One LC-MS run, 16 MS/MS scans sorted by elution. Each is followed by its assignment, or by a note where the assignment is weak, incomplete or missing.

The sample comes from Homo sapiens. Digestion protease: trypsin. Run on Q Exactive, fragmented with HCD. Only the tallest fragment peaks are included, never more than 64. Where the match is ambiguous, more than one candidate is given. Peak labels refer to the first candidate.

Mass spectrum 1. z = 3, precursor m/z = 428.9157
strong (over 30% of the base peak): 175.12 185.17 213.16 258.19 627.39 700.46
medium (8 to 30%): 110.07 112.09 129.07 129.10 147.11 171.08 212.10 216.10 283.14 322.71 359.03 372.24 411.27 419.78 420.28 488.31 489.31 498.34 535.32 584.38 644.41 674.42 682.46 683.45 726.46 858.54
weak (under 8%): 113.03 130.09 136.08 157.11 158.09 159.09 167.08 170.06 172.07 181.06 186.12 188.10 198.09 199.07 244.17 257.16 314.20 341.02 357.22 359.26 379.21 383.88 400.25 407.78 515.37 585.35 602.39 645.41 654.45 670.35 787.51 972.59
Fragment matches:
y1-H2O	129.10
y1-NH3	130.09
y1	147.11
a2	188.10
b2-H2O	198.09
b2-NH3	199.07
b2	216.10
y2-H2O	257.16
y9³⁺	357.22
y4	489.31
y9²⁺	535.32
y5	674.42
y6	787.51
y7	858.54
y8	972.59
Plausible peptides:
1. TNPNAIK(cam)TIQK	tentative

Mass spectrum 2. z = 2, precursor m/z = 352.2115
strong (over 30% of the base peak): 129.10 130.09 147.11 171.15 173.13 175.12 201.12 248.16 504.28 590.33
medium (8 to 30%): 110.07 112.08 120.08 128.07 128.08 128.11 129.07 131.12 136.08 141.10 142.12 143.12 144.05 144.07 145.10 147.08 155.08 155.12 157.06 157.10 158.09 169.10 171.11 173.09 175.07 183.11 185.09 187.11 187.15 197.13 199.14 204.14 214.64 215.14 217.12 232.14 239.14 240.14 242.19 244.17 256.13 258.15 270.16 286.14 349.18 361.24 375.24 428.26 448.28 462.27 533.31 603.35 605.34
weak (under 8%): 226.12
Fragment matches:
a2	143.12
y1-NH3	158.09
b2	171.11
y1	175.12
y5-H2O²⁺	258.15
y5	533.31
y6	590.33
Plausible peptides:
1. LGGSLTR	tentative
2. LGSLSAR	speculative
3. LGSSLAR	speculative

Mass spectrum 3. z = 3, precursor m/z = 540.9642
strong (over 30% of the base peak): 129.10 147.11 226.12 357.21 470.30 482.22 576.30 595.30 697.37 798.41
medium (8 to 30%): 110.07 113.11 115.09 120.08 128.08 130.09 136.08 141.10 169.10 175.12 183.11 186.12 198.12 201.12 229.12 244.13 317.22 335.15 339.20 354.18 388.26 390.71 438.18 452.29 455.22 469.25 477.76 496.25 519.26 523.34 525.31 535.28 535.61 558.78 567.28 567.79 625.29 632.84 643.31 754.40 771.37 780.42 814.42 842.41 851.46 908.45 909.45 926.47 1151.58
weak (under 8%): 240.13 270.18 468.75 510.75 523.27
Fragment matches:
imm. H	110.07
y1-H2O	129.10
y1-NH3	130.09
y1	147.11
PQ-CO internal	198.12
a2	201.12
PQ internal	226.12
b2	229.12
DK internal	244.13
y3	317.22
b3-H2O	339.20
PQQ internal	354.18
b3	357.21
y4	388.26
b4-H2O	452.29
y9-NH3²⁺	455.22
b4	470.30
y10-NH3²⁺	519.26
y5	525.31
y11-NH3²⁺	567.79
y11²⁺	576.30
y12²⁺	632.84
y7	697.37
y14²⁺	754.40
y8	798.41
y9-H2O	908.45
y9-NH3	909.45
y9	926.47
y11	1151.58
Plausible peptides:
1. LDKLPQQTGDHAGIK	firm
PTMs: none; Share of listed intensity explained: 57%; Order not shown by the fragments: P5-Q6, G9-D10, G13-I14

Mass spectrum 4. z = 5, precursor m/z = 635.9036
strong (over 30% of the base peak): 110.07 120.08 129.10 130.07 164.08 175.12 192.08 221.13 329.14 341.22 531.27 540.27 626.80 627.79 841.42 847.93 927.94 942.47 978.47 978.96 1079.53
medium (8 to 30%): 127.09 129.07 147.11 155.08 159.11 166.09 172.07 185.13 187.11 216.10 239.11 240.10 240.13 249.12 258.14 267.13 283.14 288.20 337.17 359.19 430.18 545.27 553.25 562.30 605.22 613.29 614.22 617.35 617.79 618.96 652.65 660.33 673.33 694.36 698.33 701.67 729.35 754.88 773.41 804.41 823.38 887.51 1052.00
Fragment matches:
imm. H	110.07
imm. F	120.08
y1-H2O	129.10
y1	147.11
b2-H2O	240.13
y4-NH3²⁺	249.12
b2	258.14
b5²⁺	337.17
b3	359.19
b4	545.27
y15³⁺	618.96
y16³⁺	652.65
b5	673.33
y11²⁺	698.33
y17³⁺	701.67
y12²⁺	754.88
y13²⁺	804.41
b21³⁺	823.38
y14²⁺	847.93
y15²⁺	927.94
y16²⁺	978.47
y16²⁺+i	978.96
y17²⁺	1052.00
Plausible peptides:
1. KETWQQGNTFTC(cam)SVLHEGLHNH(cam)HTEK	speculative
2. KETWQQGNTFTC(cam)SVLHEGLHNHH(cam)TEK	speculative
3. KETWQQGNTFTC(cam)SVLHEGLH(cam)NHHTEK	speculative
4. KETWQQGNTFTC(cam)SVLH(cam)EGLHNHHTEK	speculative

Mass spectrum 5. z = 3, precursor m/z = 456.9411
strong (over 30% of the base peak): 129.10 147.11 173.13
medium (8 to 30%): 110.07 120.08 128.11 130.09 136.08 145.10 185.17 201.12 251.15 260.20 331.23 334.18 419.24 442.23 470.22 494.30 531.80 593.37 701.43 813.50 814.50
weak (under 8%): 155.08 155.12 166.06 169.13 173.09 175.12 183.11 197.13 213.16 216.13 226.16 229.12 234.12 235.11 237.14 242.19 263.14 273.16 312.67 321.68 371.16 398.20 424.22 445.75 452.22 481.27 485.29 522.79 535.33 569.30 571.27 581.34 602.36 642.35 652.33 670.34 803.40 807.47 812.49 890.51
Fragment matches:
imm. H	110.07
imm. F	120.08
y1-H2O	129.10
y1-NH3	130.09
y1	147.11
y2-H2O	242.19
b2	251.15
y2	260.20
y10³⁺	419.24
y4	535.33
Plausible peptides:
1. LHVEVAK(cam)FQLK	speculative

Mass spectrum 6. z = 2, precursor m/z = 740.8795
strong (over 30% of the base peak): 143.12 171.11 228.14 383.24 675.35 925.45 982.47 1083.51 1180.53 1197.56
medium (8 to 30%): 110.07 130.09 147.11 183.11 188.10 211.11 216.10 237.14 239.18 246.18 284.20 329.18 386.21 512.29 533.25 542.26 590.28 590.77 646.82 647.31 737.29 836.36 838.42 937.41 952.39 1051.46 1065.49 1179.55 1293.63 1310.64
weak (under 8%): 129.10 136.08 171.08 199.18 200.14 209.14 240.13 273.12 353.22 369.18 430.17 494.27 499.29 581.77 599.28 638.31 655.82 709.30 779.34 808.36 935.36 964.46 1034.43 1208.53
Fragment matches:
imm. H	110.07
y1-H2O	129.10
y1-NH3	130.09
imm. Y	136.08
a2	143.12
y1	147.11
b2	171.11
NT-CO internal	188.10
LN-CO internal	200.14
HV-CO internal	209.14
NT internal	216.10
LN internal	228.14
HV internal	237.14
y2	246.18
NTG internal	273.12
b3	284.20
LNT internal	329.18
y3	383.24
LNTG internal	386.21
YEH internal	430.17
y4-H2O	494.27
b5	499.29
y4	512.29
y9-H2O²⁺	533.25
y9²⁺	542.26
y10-H2O²⁺	590.28
y10-NH3²⁺	590.77
y10²⁺	599.28
y11-H2O²⁺	646.82
y11-NH3²⁺	647.31
y11²⁺	655.82
y5	675.35
y6	838.42
y7	925.45
y8-H2O	964.46
y8	982.47
y9	1083.51
y10-H2O	1179.55
y10-NH3	1180.53
y10	1197.56
y11-NH3	1293.63
y11	1310.64
Plausible peptides:
1. GLLNTGSYYEHVK	firm
PTMs: none; Share of listed intensity explained: 84%; Order not shown by the fragments: G1-L2

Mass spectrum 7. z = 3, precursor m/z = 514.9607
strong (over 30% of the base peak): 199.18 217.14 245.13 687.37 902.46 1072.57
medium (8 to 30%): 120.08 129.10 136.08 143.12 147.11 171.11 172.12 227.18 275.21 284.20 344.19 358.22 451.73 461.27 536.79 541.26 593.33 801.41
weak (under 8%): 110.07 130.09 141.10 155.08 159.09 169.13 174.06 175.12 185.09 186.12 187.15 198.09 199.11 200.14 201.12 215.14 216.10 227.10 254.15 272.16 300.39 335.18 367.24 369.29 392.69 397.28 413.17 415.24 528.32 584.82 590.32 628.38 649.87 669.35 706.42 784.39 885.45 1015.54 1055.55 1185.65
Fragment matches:
y1-H2O	129.10
y1-NH3	130.09
LG-CO internal	143.12
y1	147.11
LG internal	171.11
IT-CO internal	187.15
TN-H2O internal	198.09
PE-CO internal	199.11
LI-CO internal	199.18
IT internal	215.14
TN internal	216.10
a2	217.14
PE internal	227.10
LI internal	227.18
b2	245.13
y2	275.21
ILG internal	284.20
y6-H2O²⁺	335.18
y6²⁺	344.19
b3	358.22
y7-NH3²⁺	392.69
LILG internal	397.28
PEGE internal	413.17
y8²⁺	451.73
y4	461.27
b5	528.32
y10²⁺	536.79
PEGEK internal	541.26
y11-NH3²⁺	584.82
y5	590.32
y11²⁺	593.33
y12²⁺	649.87
y6	687.37
y13²⁺	706.42
y7-NH3	784.39
y7	801.41
y8	902.46
y9	1015.54
y10-NH3	1055.55
y10	1072.57
y11	1185.65
Plausible peptides:
1. MLILGITNPEGEKK	firm
PTMs: none; Share of listed intensity explained: 82%; Order not shown by the fragments: G11-E12

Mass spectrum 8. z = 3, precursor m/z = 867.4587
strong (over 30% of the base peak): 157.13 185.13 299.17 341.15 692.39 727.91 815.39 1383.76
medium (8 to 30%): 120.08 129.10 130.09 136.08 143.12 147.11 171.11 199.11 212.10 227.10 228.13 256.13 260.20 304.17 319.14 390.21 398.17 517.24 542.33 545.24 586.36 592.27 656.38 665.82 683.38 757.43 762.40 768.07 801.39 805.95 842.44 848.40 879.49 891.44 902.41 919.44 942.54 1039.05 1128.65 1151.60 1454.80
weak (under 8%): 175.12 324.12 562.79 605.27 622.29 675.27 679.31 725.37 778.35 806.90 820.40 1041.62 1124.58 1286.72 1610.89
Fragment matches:
imm. F	120.08
y1-H2O	129.10
y1-NH3	130.09
VA-CO internal	143.12
y1	147.11
a2	157.13
VA internal	171.11
b2	185.13
PE-CO internal	199.11
NP internal	212.10
PE internal	227.10
IN internal	228.13
PGT internal	256.13
y2	260.20
b3	299.17
FGV internal	304.17
NGF internal	319.14
NPE internal	341.15
PENG internal	398.17
y5	542.33
PENGF internal	545.24
y6	656.38
b7-NH3	679.31
y13-H2O²⁺	683.38
y13²⁺	692.39
y14²⁺	727.91
y7	757.43
y22³⁺	768.07
y16²⁺	805.95
y17²⁺	879.49
y8	942.54
y9	1041.62
y10	1128.65
y22²⁺	1151.60
y12	1286.72
y13	1383.76
y14	1454.80
y16	1610.89
Plausible peptides:
1. AINPENGFFGVAPGTSVK(cam)TNPNAIK	good
PTMs: carbamidomethylation on K18; Share of listed intensity explained: 74%; Order not shown by the fragments: A1-I2, P4-F8, G10-V11, G14-T15, P21-A23

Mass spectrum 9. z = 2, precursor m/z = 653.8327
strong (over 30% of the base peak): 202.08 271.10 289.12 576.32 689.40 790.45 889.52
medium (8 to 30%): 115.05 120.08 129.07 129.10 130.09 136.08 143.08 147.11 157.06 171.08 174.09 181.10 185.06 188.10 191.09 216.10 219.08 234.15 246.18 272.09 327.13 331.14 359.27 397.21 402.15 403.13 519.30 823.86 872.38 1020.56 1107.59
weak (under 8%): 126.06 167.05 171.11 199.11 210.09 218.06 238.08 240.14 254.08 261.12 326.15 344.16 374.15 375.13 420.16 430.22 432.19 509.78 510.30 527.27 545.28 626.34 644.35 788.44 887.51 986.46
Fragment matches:
y1-H2O	129.10
y1-NH3	130.09
y1	147.11
LG internal	171.11
a2	174.09
b2-NH3	185.06
b2	202.08
GC(cam) internal	218.06
y2	246.18
b3-NH3	254.08
b3	271.10
LGC(cam) internal	331.14
y3	359.27
GC(cam)LV internal	430.22
TLGC(cam) internal	432.19
y9-H2O²⁺	509.78
y4	519.30
y5	576.32
y6	689.40
y7	790.45
y8	889.52
Plausible peptides:
1. SNS(-h2o)M(ox)VTLGC(cam)LVK	good
PTMs: dehydration on S3, oxidation on M4 and carbamidomethylation on C9; Share of listed intensity explained: 50%; Order not shown by the fragments: S1-N2

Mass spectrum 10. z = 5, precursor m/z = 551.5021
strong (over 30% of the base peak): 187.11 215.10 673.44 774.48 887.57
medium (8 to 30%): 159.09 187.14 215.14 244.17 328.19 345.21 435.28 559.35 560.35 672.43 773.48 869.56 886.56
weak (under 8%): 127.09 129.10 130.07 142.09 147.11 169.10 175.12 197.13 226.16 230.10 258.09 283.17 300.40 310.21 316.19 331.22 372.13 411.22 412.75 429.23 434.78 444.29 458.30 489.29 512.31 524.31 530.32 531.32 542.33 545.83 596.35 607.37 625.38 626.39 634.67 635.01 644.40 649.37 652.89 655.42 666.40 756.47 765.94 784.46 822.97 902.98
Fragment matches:
imm. W	159.09
y1	175.12
b2	226.16
y2	331.22
y8²⁺	489.29
y9²⁺	545.83
y10²⁺	596.35
y16³⁺	634.67
y16³⁺+i	635.01
b6-NH3	649.37
y11²⁺	652.89
b6	666.40
y13²⁺	765.94
y14²⁺	822.97
y15²⁺	902.98
Plausible peptides:
1. KPLVNNWPC(cam)NPELTLIAHLPDRR	good
PTMs: carbamidomethylation on C9; Share of listed intensity explained: 11%; Order not shown by the fragments: K1-P2, L3-N6, P11-E12, I16-D21

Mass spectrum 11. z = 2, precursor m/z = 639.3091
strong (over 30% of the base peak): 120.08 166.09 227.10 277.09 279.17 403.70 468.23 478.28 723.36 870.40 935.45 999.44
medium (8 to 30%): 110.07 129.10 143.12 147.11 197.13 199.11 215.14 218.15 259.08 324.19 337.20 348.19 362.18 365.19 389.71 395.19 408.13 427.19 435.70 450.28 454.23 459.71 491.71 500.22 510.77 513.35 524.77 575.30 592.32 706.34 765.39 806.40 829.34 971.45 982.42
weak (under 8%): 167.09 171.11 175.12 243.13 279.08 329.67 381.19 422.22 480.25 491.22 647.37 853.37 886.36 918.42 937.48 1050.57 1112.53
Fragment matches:
imm. H	110.07
imm. F	120.08
a2	143.12
y1	166.09
b2	171.11
EL-CO internal	215.14
EL internal	243.13
M(ox)E-H2O internal	259.08
M(ox)E internal	277.09
MM(ox) internal	279.08
y2	279.17
a4	337.20
b7²⁺	362.18
b4	365.19
MM(ox)E internal	408.13
GHIN internal	422.22
b8-NH3²⁺	427.19
b8²⁺	435.70
a5	450.28
b5	478.28
b9-H2O²⁺	491.22
b9-NH3²⁺	491.71
b9²⁺	500.22
b6-NH3	575.30
b6	592.32
b7-NH3	706.34
b7	723.36
b8-CH4SO	806.40
b8-NH3	853.37
b8	870.40
b9-CH4SO	935.45
a9	971.45
b9-NH3	982.42
b9	999.44
b10	1112.53
Plausible peptides:
1. GLGHINMM(ox)ELF	firm
PTMs: oxidation on M8; Share of listed intensity explained: 68%; Order not shown by the fragments: G1-L2, G3-H4

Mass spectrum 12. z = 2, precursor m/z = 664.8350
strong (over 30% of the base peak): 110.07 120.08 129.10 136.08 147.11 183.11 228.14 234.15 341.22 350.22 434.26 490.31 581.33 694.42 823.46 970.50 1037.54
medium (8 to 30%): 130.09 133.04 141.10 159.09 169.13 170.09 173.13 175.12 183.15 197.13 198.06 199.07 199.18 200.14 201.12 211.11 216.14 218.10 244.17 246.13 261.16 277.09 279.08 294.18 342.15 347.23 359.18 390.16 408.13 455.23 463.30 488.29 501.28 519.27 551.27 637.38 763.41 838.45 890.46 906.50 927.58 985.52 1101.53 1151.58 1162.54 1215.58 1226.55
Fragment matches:
imm. F	120.08
y1-H2O	129.10
y1-NH3	130.09
y1	147.11
SI-CO internal	173.13
SI-H2O internal	183.11
a2	200.14
SI internal	201.12
b2-NH3	211.11
y2-H2O	216.14
b2	228.14
y2	234.15
LF internal	261.16
M(ox)E internal	277.09
MM(ox) internal	279.08
b3-NH3	342.15
y3	347.23
b3	359.18
MM(ox)E internal	408.13
y4	434.26
y9-CH4SO²⁺	519.27
y9²⁺	551.27
y5	581.33
y6	694.42
y7	823.46
y8-CH4SO	906.50
y8	970.50
y9-CH4SO	1037.54
y9	1101.53
y10-CH4SO	1151.58
y10	1215.58
Plausible peptides:
1. INMM(ox)ELFSISK	firm
PTMs: oxidation on M4; Share of listed intensity explained: 60%; Order not shown by the fragments: none

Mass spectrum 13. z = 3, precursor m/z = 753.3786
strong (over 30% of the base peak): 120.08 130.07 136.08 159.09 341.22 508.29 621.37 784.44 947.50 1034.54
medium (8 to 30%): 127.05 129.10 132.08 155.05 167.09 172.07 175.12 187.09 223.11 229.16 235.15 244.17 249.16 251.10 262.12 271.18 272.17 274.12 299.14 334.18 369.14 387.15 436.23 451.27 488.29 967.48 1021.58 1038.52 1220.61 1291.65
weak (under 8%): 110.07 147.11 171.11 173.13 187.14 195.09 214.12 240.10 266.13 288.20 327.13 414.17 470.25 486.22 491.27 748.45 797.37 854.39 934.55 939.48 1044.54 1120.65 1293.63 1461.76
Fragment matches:
imm. H	110.07
imm. F	120.08
imm. Y	136.08
b2-NH3	155.05
imm. W	159.09
VA internal	171.11
b2	172.07
y1	175.12
NV internal	214.12
SY-CO internal	223.11
SY internal	251.10
NF internal	262.12
AH(cam) internal	266.13
y2-NH3	271.18
WS internal	274.12
y2	288.20
YY-CO internal	299.14
YY internal	327.13
YIG internal	334.18
SYY internal	414.17
AH(cam)GL internal	436.23
y3	451.27
y4-NH3	491.27
y4	508.29
y5	621.37
y6	784.44
b7	797.37
b8	854.39
a9	939.48
y7	947.50
b9	967.48
y8	1034.54
b10	1038.52
y9	1220.61
y10	1291.65
b12-H2O	1293.63
y12	1461.76
Plausible peptides:
1. GNFNVAH(cam)GLAWSYYIGYLR	fair

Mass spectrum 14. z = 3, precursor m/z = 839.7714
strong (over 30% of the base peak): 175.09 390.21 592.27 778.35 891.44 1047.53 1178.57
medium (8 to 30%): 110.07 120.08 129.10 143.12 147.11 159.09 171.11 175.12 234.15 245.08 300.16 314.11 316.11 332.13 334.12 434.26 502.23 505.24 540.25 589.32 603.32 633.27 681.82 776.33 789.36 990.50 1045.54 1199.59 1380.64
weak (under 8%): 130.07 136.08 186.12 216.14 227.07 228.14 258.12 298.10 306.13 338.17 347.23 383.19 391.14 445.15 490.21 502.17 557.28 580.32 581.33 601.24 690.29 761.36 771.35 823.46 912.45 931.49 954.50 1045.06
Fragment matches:
imm. H	110.07
imm. F	120.08
y1-H2O	129.10
y1	147.11
y2-H2O	216.14
b2-H2O	227.07
y2	234.15
b2	245.08
b3-H2O	298.10
b3	316.11
y3	347.23
y4	434.26
y5	581.33
b11²⁺	603.32
y7	823.46
b16²⁺	912.45
y16²⁺	931.49
y8	954.50
y18²⁺	1045.06
y10	1199.59
Plausible peptides:
1. EDALNLK(cam)GLGHINMMELFSISK	tentative
2. EDALNLKGLGH(cam)INMMELFSISK	speculative

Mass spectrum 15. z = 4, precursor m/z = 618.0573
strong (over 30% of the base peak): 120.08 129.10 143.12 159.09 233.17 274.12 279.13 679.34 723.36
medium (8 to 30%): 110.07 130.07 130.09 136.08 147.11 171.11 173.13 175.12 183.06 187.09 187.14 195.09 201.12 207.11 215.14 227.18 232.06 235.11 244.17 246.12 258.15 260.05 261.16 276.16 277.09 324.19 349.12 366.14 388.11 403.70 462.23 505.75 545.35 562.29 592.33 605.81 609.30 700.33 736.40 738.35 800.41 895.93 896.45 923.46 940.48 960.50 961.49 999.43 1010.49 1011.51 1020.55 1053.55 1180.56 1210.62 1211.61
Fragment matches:
imm. H	110.07
imm. F	120.08
y1-H2O	129.10
y2-NH3²⁺	130.07
y1-NH3	130.09
a2	143.12
y1	147.11
imm. W	159.09
b2	171.11
SI-CO internal	173.13
GH internal	195.09
SI internal	201.12
FS-CO internal	207.11
LF-CO internal	233.17
FS internal	235.11
y2-H2O	258.15
LF internal	261.16
y2	276.16
M(ox)E internal	277.09
y3	462.23
y7²⁺	505.75
y8²⁺	562.29
y9²⁺	605.81
y4	609.30
y10²⁺	679.34
b7	723.36
y5	738.35
y12²⁺	800.41
y6	923.46
b9	999.43
y7	1010.49
y9	1210.62
Plausible peptides:
1. GLGHINMM(ox)ELFSISK(cam)EFWEK	good
PTMs: oxidation on M8 and carbamidomethylation on K15; Share of listed intensity explained: 55%; Order not shown by the fragments: G1-L2, G3-M7

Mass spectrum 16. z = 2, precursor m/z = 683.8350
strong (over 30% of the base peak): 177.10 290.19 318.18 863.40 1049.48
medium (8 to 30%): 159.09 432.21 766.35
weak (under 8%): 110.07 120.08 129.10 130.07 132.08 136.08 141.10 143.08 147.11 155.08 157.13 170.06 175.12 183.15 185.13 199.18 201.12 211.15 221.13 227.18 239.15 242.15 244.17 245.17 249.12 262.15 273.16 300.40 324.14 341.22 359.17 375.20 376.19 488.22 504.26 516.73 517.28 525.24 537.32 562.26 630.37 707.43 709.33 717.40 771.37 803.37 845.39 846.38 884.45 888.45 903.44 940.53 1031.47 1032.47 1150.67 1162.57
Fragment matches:
imm. F	120.08
PG internal	155.08
imm. W	159.09
y1	175.12
a1	177.10
y2	262.15
a2	290.19
b2	318.18
y3-NH3	359.17
y3	376.19
y8²⁺	432.21
PGFGE internal	488.22
b3	504.26
y9-NH3²⁺	516.73
y9²⁺	525.24
y5	562.26
y6	709.33
y7	766.35
y8-H2O	845.39
y8-NH3	846.38
y8	863.40
y9-H2O	1031.47
y9-H2O+i	1032.47
y9	1049.48
y10	1162.57
Plausible peptides:
1. (cam)-FLWPGFGENSR	good
PTMs: carbamidomethylation on the N-terminus; Share of listed intensity explained: 84%; Order not shown by the fragments: G7-E8